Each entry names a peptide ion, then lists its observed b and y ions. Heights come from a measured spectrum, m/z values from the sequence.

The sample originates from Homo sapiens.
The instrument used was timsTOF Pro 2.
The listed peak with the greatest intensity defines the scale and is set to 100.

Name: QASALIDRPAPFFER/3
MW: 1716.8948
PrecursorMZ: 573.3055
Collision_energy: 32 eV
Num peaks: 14
432.224 49 y7^2
451.230 47 y3
510.275 57 y8^2
567.788 41 y9^2
624.330 22 y10^2
680.872 56 y11^2
695.351 63 y5
707.878 27 b13^2
716.391 22 y12^2
759.907 100 y13^2
766.388 25 y6
795.425 37 y14^2
863.441 46 y7
952.521 33 b9

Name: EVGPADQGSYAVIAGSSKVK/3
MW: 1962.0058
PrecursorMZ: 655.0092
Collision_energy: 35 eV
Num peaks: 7
454.230 47 b5
605.362 78 y6
754.337 95 b8
755.399 59 y15^2
839.444 100 y17^2
859.423 57 b18^2
867.955 71 y18^2

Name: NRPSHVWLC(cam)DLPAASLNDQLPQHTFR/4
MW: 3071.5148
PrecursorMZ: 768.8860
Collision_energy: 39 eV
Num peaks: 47
296.651 20 b5^2
322.187 35 y2
393.206 32 y6^2
423.235 23 y3
439.225 17 b7^2
449.748 29 y7^2
455.236 29 b4
495.767 100 b8^2
513.778 33 y8^2
560.294 54 y4
571.291 18 y9^2
575.782 39 b9^2
592.295 27 b5
633.296 55 b10^2
684.855 23 y11^2
688.353 30 y5
689.838 63 b11^2
691.363 62 b6
728.371 19 y12^2
738.364 21 b12^2
763.889 38 y13^2
773.883 30 b13^2
785.405 39 y6
799.408 23 y14^2
809.401 21 b14^2
847.934 73 y15^2
852.917 21 b15^2
877.443 8 b7
898.489 10 y7
909.459 16 b16^2
961.990 32 y17^2
966.481 30 b17^2
990.527 20 b8
1023.994 24 b18^2
1026.548 56 y8
1042.005 19 y18^2
1088.024 28 b19^2
1141.575 27 y9
1150.557 28 b9
1191.587 16 y20^2
1193.092 20 b21^2
1255.618 18 y10
1257.121 24 b22^2
1265.584 16 b10
1378.668 17 b11
1401.693 8 y24^2
1455.734 16 y12

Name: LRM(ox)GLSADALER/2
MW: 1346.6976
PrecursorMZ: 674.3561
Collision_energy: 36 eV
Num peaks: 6
488.283 3 y4
674.347 100 y6
674.365 44 b6
860.429 13 b8
931.484 18 y9
1078.520 13 y10

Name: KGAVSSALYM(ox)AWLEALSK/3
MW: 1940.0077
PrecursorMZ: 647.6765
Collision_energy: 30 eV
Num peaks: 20
423.740 51 y7^2
439.243 51 b9^2
512.760 53 b10^2
532.776 53 y9^2
547.309 56 y5
548.279 100 b11^2
601.330 26 b7
614.308 55 y10^2
641.318 60 b12^2
660.393 88 y6
714.414 67 b8
797.900 40 b15^2
846.472 34 y7
877.478 74 b9
878.453 25 y16^2
917.509 86 y8
1024.513 23 b10
1064.544 38 y9
1095.550 36 b11
1227.608 53 y10

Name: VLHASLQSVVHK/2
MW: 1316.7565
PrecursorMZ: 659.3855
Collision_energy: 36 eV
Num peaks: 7
421.256 70 b4
621.372 69 b6
836.462 76 b8
897.515 80 y8
935.531 62 b9
968.552 100 y9
1105.611 60 y10

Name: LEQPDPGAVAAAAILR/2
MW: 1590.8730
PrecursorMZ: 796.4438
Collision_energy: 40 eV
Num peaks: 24
243.134 82 b2
288.203 26 y2
371.193 76 b3
401.287 28 y3
468.245 36 b4
472.324 42 y4
543.361 57 y5
583.272 93 b5
614.398 28 y6
680.325 13 b6
685.436 50 y7
737.346 40 b7
784.504 82 y8
808.384 56 b8
855.541 23 y9
907.452 27 b9
912.562 14 y10
978.489 25 b10
1009.615 100 y11
1049.526 27 b11
1120.563 46 b12
1124.642 30 y12
1191.600 39 b13
1221.695 60 y13

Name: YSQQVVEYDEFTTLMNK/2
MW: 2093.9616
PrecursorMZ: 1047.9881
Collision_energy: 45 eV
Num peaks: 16
379.161 79 b3
392.196 70 y3
505.280 55 y4
507.220 83 b4
606.288 73 b5
705.357 93 b6
707.376 73 y6
834.399 100 b7
983.487 64 y8
1098.514 65 y9
1112.490 49 b9
1241.532 64 b10
1261.577 35 y10
1390.620 48 y11
1489.688 24 y12
1588.756 21 y13

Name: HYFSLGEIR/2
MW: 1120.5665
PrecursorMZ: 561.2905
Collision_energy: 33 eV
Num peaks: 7
301.130 38 b2
474.267 7 y4
648.314 41 b5
674.383 43 y6
821.452 100 y7
834.378 35 b7
984.515 98 y8

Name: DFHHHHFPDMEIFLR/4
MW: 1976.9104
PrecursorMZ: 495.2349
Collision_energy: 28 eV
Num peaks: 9
288.203 81 y2
400.162 100 b3
435.271 79 y3
537.220 28 b4
585.747 99 b9^2
674.279 9 b5
677.398 80 y5
715.788 74 b11^2
958.407 33 b7

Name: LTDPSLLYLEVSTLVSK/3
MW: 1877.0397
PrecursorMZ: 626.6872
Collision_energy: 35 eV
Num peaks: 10
547.345 56 y5
569.821 100 y10^2
627.335 44 b6
634.377 56 y6
733.445 55 y7
740.419 25 b7
774.948 73 y14^2
862.488 33 y8
903.482 44 b8
1138.635 52 y10

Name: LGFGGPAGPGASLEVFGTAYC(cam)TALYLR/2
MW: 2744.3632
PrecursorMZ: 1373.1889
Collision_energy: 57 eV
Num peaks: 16
288.203 7 y2
432.224 28 b5
451.266 54 y3
564.350 100 y4
600.314 41 b7
635.388 66 y5
657.336 40 b8
736.435 37 y6
811.410 48 b10
882.447 47 b11
896.466 43 y7
1059.529 29 y8
1082.563 31 b13
1231.614 7 y10
1288.635 33 y11
1435.704 37 y12